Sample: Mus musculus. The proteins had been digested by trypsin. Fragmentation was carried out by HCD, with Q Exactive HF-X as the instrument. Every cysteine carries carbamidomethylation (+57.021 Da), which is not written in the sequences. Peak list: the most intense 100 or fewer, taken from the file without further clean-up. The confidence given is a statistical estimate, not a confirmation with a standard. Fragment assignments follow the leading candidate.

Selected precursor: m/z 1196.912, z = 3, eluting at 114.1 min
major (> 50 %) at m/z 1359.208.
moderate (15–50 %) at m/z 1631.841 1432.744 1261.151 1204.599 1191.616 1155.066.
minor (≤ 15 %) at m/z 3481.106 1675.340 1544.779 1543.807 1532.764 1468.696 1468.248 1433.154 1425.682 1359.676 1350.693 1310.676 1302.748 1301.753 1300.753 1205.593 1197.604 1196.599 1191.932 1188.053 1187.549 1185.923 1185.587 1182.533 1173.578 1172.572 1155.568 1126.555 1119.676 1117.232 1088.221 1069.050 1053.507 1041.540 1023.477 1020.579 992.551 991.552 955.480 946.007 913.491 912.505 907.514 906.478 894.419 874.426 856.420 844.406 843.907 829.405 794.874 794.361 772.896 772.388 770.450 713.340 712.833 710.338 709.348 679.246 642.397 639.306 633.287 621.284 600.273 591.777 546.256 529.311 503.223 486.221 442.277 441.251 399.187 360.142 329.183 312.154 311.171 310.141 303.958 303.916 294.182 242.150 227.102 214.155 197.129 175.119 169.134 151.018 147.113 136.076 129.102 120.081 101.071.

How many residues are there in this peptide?
Peptide length = 31 residues.

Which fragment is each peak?
1204.599  y9
503.223  b5
1543.807  y12
912.505  y7
136.076  imm Y
712.833  b14(2+)
794.361  b15(2+)
772.388  y12(2+)
713.340  b14(2+)+i
843.907  b16(2+)
591.777  b12(2+)
844.406  b16(2+)+i
1182.533  b12
1205.593  y9+i
147.113  y1
894.419  b17(2+)
1041.540  y8
120.081  imm F
294.182  y2
772.896  y12(2+)+i
441.251  y3
1023.477  b19(2+)
600.273  b6
1053.507  b11
639.306  b13-18(2+)
129.102  y1-18

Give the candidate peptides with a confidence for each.
SRGSDPPAADVEIEYVTEEPEIYEPNFIFFK
Est. probability: 99%
Further peaks fit a co-eluting peptide: QLSPTEAFPVLVGDMDNSGSLNAQVIHQLSPGLR/3 at m/z 1197.62, with y1 175.119, b2 242.150, b3 329.183, y4 442.277, y5 529.311, y6 642.397, y7 770.450, b8 874.426, y8 907.514